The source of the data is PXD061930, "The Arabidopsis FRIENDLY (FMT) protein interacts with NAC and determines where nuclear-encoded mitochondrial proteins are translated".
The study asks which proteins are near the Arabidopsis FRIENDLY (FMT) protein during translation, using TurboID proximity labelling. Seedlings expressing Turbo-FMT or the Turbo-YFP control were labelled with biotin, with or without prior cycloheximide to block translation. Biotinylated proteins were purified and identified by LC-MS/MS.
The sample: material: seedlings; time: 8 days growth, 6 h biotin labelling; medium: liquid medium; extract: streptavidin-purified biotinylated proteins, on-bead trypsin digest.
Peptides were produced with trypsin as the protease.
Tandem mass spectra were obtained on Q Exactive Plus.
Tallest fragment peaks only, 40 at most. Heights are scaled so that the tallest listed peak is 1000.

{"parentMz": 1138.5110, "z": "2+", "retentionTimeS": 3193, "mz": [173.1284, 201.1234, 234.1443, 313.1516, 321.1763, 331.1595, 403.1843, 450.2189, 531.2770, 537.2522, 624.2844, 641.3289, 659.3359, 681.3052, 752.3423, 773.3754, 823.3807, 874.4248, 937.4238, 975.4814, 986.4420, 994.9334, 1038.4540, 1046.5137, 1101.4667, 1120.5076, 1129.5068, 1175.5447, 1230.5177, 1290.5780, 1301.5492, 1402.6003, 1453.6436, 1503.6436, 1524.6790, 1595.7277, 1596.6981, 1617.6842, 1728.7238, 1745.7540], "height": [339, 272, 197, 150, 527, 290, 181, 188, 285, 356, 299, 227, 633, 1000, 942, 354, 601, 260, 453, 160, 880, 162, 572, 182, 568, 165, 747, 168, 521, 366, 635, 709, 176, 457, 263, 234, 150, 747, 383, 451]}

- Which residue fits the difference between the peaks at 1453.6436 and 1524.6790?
  Measured gap 71.0354 versus residue mass 71.0371: a match to alanine (A).

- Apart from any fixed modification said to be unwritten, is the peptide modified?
  No, there is none to report.

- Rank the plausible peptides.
  1. SISDKQNTTAEDYAAGSSESSK (very high, 99%)

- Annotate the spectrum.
  681.3052 is y7, 752.3423 is y8, 986.4420 is y10, 1129.5068 is precursor-H2O++, 1617.6842 is y16, 1402.6003 is y14, 1301.5492 is y13, 659.3359 is b6, 823.3807 is y9, 1038.4540 is y20++, 1101.4667 is y11, 321.1763 is y3, 1230.5177 is y12, 1503.6436 is y15, 937.4238 is y18++, 1745.7540 is y17, 1728.7238 is y17-NH3, 1290.5780 is b12, 537.2522 is y5, 773.3754 is b7, 173.1284 is a2, 624.2844 is y6, 331.1595 is internal SDK, 531.2770 is b5, 201.1234 is b2, 1524.6790 is b14, 874.4248 is b8, 1595.7277 is b15, 641.3289 is b6-H2O, 234.1443 is y2, 450.2189 is y4, 1046.5137 is b10, 403.1843 is b4, 1453.6436 is b13, 1175.5447 is b11, 994.9334 is y19++, 975.4814 is b9, 313.1516 is internal SDK-H2O